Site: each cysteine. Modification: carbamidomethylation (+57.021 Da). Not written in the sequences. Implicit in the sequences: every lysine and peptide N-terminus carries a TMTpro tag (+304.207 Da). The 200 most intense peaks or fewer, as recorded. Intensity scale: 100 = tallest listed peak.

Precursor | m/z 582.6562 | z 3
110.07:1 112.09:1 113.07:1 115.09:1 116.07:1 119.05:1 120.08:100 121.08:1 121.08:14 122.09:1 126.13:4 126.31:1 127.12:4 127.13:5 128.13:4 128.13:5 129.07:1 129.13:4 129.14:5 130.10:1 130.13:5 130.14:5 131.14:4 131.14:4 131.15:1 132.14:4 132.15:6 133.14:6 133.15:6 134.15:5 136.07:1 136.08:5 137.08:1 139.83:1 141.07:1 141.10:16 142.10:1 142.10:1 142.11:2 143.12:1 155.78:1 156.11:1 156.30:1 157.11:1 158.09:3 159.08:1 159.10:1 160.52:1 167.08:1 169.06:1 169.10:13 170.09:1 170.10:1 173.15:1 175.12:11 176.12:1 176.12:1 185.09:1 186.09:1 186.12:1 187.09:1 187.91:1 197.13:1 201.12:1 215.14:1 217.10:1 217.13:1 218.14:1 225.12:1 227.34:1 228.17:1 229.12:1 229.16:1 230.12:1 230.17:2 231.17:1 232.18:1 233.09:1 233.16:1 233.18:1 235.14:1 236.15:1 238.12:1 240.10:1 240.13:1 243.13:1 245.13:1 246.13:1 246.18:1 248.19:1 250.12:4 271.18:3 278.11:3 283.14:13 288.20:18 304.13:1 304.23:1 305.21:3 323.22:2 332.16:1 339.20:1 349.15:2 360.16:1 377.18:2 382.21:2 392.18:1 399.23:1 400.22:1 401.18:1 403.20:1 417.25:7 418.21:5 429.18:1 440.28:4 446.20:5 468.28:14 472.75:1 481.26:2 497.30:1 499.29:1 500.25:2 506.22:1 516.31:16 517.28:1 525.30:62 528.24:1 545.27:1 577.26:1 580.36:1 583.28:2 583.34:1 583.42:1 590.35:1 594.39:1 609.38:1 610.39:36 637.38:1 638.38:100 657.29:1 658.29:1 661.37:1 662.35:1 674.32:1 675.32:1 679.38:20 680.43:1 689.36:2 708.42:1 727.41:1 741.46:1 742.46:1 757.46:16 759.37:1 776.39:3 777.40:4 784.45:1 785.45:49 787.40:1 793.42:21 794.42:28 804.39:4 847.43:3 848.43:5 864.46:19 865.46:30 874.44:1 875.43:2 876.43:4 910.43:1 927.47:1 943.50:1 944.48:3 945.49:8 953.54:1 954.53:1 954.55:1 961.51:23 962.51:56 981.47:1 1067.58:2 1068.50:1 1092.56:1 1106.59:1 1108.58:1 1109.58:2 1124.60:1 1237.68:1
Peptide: YGLFPANYVELR
How sure: 99%
Molecular formula: C77[13C]7H125N17[15N]2O21
Calculated mass: 1744.9473 Da
Precursor mass error: -0.3 ppm
Intensity explained: 78%
Bonds covered: 11 of 11
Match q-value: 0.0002
Order not fixed by the main ion series: none
Identified fragments: y1 at 175.12, y2 at 288.20, y3 at 417.25, y4 at 516.31, y5 at 679.38, y6 at 793.42, y7 at 864.46, y8 at 961.51, y8^2 at 481.26, y9 at 1108.58, b1 at 468.28, b2 at 525.30, b3 at 638.38, b4 at 785.45, b6 at 953.54, b7 at 1067.58, y1-18 at 157.11, y1-17 at 158.09, y2-17 at 271.18, y3-18 at 399.23, y3-17 at 400.22, y4-17 at 499.29, y5-18 at 661.37, y5-17 at 662.35, y6-17 at 776.39, y7-17 at 847.43, y8-18 at 943.50, y8-17 at 944.48, y8-17^2 at 472.75, a1 at 440.28, a2 at 497.30, a3 at 610.39, a4 at 757.46, internal PA-28 at 141.10, internal PA at 169.10, internal AN at 186.09, internal VE-28 at 201.12, internal EL-28 at 215.14, internal FP-28 at 217.13, internal EL-18 at 225.12, internal VE at 229.12, internal EL at 243.13, internal FP at 245.13, internal NY-28 at 250.12, internal NY at 278.11, internal PAN at 283.14, internal ANY at 349.15, internal NYV at 377.18, internal YVE at 392.18, internal PANY at 446.20, internal NYVE at 506.22, internal PANYV at 545.27, internal PANYVE at 674.32, Imm-R-17 at 112.09, Imm-F at 120.08, Imm-Y at 136.08, tag ion at 305.21, reporter at 126.13, reporter at 127.12, reporter at 127.13, reporter at 128.13, reporter at 128.13, reporter at 129.13, reporter at 129.14, reporter at 130.13, reporter at 130.14, reporter at 131.14, reporter at 131.14, reporter at 131.15, reporter at 132.14, reporter at 132.15, reporter at 133.14, reporter at 133.15, reporter at 134.15, Imm-F M+1 at 121.08, Imm-F M+2 at 122.09, Imm-Y M+1 at 137.08, internal PA-28 M+1 at 142.11, y1-17 M+1 at 159.10, internal PA M+1 at 170.10, y1 M+1 at 176.12, internal AN M+1 at 187.09, internal FP-28 M+1 at 218.14, internal VE M+1 at 230.12, internal FP M+1 at 246.13

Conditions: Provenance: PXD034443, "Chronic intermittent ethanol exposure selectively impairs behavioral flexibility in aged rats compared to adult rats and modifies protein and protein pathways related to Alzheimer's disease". This sample is of Rattus norvegicus origin. Recorded for this sample: material: hippocampus; time: young adult (8 weeks old at start); tmt mix: ethanol gavage and water gavage rats; fraction: 13. Proteins were proteolysed with trypsin. Analysis was carried out on Q Exactive HF.